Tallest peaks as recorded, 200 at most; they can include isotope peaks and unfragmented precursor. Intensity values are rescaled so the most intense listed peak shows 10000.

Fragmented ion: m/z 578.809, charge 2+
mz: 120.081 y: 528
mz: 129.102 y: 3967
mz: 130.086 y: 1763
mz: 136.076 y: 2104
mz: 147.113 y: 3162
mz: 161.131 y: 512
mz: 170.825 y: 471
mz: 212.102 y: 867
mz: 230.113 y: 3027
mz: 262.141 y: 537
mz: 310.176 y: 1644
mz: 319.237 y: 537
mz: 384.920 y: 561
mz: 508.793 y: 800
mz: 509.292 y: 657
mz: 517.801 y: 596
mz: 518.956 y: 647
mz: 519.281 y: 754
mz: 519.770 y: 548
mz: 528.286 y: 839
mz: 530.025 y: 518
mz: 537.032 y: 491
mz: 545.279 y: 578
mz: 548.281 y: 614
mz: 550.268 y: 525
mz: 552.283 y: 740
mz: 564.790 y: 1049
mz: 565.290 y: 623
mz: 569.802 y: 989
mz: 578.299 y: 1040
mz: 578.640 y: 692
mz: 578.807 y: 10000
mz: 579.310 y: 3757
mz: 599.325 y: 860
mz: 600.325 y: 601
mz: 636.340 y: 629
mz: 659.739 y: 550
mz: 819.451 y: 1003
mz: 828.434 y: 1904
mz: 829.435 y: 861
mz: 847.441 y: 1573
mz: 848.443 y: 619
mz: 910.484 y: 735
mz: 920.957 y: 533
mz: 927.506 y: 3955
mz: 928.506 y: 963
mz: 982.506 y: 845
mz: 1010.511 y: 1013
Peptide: TQVNRFTYK 0.99
Modified residues: none; Backbone bonds with an ion: 6 of 8; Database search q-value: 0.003; Precursor neutral mass: 1155.603 Da; Stretches of unproven order: N4-R5, F6-T7
Matched peaks:
120.081: imm(F)
129.102: y1-H2O
130.086: y1-NH3
136.076: imm(Y)
147.113: y1
212.102: b2-H2O
230.113: b2
310.176: y2
519.281: y8-H2O++
519.770: y8-NH3++
528.286: y8++
569.802: prec-H2O++
578.807: prec++
579.310: prec++ iso1
599.325: b5
600.325: b5 iso1
819.451: a7
828.434: y6
829.435: y6 iso1
847.441: b7
848.443: b7 iso1
910.484: y7-NH3
927.506: y7
928.506: y7 iso1
982.506: a8
1010.511: b8

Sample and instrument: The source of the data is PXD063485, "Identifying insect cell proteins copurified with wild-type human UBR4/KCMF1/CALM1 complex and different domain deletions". The sample derives from Trichoplusia ni. Conditions of this sample: strain: High Five cells; material: purified recombinant human UBR4/KCMF1/CALM1 complex with copurified insect proteins; extract: HisTrap affinity and size-exclusion purification. Protein digestion was performed with trypsin. These are HCD spectra acquired on Orbitrap Exploris 480.